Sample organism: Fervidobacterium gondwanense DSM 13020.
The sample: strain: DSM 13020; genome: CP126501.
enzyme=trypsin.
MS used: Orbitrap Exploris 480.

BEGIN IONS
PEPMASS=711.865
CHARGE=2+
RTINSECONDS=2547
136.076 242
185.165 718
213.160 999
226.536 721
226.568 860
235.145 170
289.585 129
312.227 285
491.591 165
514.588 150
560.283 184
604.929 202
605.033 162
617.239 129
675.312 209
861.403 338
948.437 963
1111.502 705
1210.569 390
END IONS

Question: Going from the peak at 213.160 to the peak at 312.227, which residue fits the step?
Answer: Between the peaks lies a gap of 99.067, matching valine (V), for which the residue mass is 99.068.

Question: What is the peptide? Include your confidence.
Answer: LVVYSSVDEANAR [firm, 99%]

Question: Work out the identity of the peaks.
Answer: imm(Y) = 136.08, a2 = 185.17, b2 = 213.16, b3 = 312.23, y5 = 560.28, y6 = 675.31, y8 = 861.40, y9 = 948.44, y10 = 1111.50, y11 = 1210.57

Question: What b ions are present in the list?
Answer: b2 and b3.